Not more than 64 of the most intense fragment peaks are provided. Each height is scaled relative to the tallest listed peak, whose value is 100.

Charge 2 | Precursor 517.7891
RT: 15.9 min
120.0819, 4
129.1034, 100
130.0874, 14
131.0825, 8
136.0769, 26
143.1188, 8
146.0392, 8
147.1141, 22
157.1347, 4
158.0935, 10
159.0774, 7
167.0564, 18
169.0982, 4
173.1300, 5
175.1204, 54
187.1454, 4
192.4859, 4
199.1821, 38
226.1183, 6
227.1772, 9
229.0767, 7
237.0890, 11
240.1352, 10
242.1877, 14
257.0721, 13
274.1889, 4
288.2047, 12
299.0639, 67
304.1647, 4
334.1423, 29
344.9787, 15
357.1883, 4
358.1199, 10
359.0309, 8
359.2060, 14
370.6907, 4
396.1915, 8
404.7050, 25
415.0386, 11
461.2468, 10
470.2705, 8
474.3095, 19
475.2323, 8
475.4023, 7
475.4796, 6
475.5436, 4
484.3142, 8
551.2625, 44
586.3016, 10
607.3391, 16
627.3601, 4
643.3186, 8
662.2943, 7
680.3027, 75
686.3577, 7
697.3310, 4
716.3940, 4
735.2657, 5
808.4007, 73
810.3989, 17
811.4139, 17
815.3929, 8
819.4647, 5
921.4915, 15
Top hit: ILKEGW(kyn)ER
Probability: 85%
Other possibilities: none in contention
Modified residues: oxidation to kynurenine on W6
Intensity explained: 38%
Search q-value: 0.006
From protein: Structure-specific endonuclease subunit SLX4 (SLX4, Q8IY92)
Stretches of unproven order: G5-W6
Marked peaks: y1 = 175.1204; y2 = 304.1647; y4 = 551.2625; y5 = 680.3027; y6 = 808.4007; y6^2 = 404.7050; y7 = 921.4915; y7^2 = 461.2468; b2 = 227.1772; b4 = 484.3142; y1-NH3 = 158.0935; y5-H2O = 662.2943; y6-NH3^2 = 396.1915; a2 = 199.1821

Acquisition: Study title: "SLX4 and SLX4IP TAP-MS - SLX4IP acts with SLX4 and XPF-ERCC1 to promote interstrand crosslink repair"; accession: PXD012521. The sample comes from Homo sapiens. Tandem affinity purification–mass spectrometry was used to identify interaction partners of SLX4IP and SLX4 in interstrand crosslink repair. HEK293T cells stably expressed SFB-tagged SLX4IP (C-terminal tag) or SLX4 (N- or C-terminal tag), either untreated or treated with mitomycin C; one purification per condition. Sample details: strain: HEK293T; material: cells; treatment: mitomycin C; dose: 100 ng/ml; time: 24 h; extract: tandem affinity purification (streptavidin and S-protein beads). Protease: trypsin. Data were collected with HCD fragmentation on Q Exactive.